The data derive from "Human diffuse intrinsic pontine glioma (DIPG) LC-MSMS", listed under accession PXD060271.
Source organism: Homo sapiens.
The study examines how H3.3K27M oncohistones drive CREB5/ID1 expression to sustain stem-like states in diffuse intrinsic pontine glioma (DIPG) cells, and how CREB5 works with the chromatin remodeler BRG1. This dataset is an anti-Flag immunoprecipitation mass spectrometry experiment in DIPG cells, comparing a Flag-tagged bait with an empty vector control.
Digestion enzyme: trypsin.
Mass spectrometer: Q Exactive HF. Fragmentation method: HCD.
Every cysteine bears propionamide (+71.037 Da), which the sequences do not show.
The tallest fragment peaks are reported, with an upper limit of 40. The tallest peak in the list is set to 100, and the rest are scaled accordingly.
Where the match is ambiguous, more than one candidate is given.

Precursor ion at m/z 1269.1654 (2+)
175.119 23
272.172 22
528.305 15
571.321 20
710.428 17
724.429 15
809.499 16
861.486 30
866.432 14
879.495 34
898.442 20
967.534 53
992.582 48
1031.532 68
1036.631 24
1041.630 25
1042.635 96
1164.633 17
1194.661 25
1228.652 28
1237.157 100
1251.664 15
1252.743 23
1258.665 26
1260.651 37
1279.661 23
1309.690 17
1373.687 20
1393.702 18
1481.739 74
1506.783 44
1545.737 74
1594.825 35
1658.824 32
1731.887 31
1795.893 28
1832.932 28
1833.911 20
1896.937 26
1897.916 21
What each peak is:
m/z 175.119: y1 +R
m/z 1031.532: y9
m/z 1258.665: y11 +NL
m/z 1373.687: y12 +D
m/z 1545.737: y14 +GD
m/z 1658.824: y15 +I
m/z 1795.893: y16 +H
m/z 898.442: y16^2
m/z 1896.937: y17 +T
m/z 528.305: b5
m/z 879.495: b8 +LTH
m/z 992.582: b9 +I
m/z 1164.633: b11 +GD
m/z 1279.661: b12 +D
m/z 1393.702: b13 +N
m/z 1506.783: b14 +L
m/z 967.534: y9-64
m/z 1194.661: y11-64
m/z 1309.690: y12-64
m/z 1481.739: y14-64
m/z 1594.825: y15-64
m/z 1731.887: y16-64
m/z 1832.932: y17-64
m/z 724.429: b7-18
m/z 861.486: b8-18
m/z 1251.664: a12
m/z 1237.157: prec-64^2
m/z 1260.651: prec-17^2
Proposed peptides:
#1 VDSILLTHIGDDNLPGINSM(+15.99)LQR [0.90]
Modified residues: oxidation on M20; Chemical formula: C108H181N31O37S; Intensity explained: 75%; Cleavages seen: 10 of 22; Protein match: Microtubule-associated protein 1B (MAP1B, P46821); Position in protein: 304-326; Organism: Homo sapiens; Order not shown by the fragments: V1-L5, G10-D11, P15-Q22